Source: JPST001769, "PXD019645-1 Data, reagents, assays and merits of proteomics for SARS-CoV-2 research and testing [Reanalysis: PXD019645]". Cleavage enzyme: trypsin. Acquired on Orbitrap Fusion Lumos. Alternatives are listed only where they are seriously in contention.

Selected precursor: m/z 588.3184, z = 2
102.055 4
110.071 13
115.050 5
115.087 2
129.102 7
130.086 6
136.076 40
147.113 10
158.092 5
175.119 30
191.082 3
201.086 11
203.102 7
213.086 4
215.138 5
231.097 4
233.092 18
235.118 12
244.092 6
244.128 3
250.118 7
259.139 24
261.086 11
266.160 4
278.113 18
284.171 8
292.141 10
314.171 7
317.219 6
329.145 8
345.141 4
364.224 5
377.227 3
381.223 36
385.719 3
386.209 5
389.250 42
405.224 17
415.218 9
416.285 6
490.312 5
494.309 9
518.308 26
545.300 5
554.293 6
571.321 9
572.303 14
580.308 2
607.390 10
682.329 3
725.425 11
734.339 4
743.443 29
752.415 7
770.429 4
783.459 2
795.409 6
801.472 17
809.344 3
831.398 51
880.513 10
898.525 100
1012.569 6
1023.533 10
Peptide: YNPGHLLPHK
ID confidence: 99%
PTMs: none
Formula: C55H82N16O13
Cleavages seen: 8 of 9
Stretches of unproven order: G4-H5
Interpreted peaks: immonium H (110.07) | y1-H2O (129.10) | y1-NH3 (130.09) | immonium Y (136.08) | y1 (147.11) | a2 (250.12) | b2-NH3 (261.09) | y2-H2O (266.16) | b2 (278.11) | y2 (284.17) | int PGH (292.14) | y3 (381.22) | int PGHL (405.22) | y4 (494.31) | int PGHLL (518.31) | y5 (607.39) | b6 (682.33) | b7 (795.41) | y7 (801.47) | y8 (898.53) | y9 (1012.57)